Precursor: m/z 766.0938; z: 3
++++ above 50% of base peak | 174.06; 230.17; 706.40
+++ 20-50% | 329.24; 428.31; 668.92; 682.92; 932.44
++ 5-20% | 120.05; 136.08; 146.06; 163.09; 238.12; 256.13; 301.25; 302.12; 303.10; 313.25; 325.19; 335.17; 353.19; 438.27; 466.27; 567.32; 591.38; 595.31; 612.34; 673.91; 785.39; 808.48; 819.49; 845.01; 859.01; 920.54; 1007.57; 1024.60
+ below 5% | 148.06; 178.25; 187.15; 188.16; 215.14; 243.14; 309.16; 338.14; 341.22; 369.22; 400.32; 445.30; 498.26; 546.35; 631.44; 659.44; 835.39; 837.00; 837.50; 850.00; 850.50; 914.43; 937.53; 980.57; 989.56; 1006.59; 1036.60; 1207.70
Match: (tmt)-VVYDITSK(tmt)PPGTIEW(kyn)E 0.90
Theoretical neutral mass: 2295.2404 Da
Matched intensity: 65%
Bonds covered: 13 of 15
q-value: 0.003
Protein's organism: Desulfitobacterium hafniense
Measured neutral mass: 2295.260 Da
Stretches of unproven order: P10-G11, I13-E14
Peaks accounted for: 230.17 whole tag | 706.40 b4 | 682.92 b8(2+) | 329.24 b1 | 428.31 b2 | 932.44 y8 | 301.25 a1 | 819.49 b5 | 353.19 PPGT internal | 136.08 Imm-Y | 920.54 b6 | 591.38 b3 | 595.31 PPGTIE internal | 256.13 PGT internal | 859.01 b12(2+) | 673.91 b8-H2O(2+) | 1007.57 b7 | 466.27 PPGTI internal | 238.12 PGT-H2O internal | 808.48 b11(2+) | 850.50 b12-H2O(2+) M+1 | 989.56 b7-H2O | 445.30 SK(tmt) internal | 400.32 a2 | 338.14 y2 | 498.26 PGTIE internal | 914.43 y8-H2O | 835.39 y7 | 850.00 b12-H2O(2+) | 187.15 IT-CO internal | 215.14 IT internal | 546.35 TSK(tmt) internal | 243.14 IE internal | 148.06 y1 | 369.22 PGTI internal | 659.44 ITSK(tmt) internal

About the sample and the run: Material from Desulfitobacterium hafniense DCB-2 was analysed. Digestion enzyme: trypsin. Acquired on Orbitrap Fusion Lumos with HCD.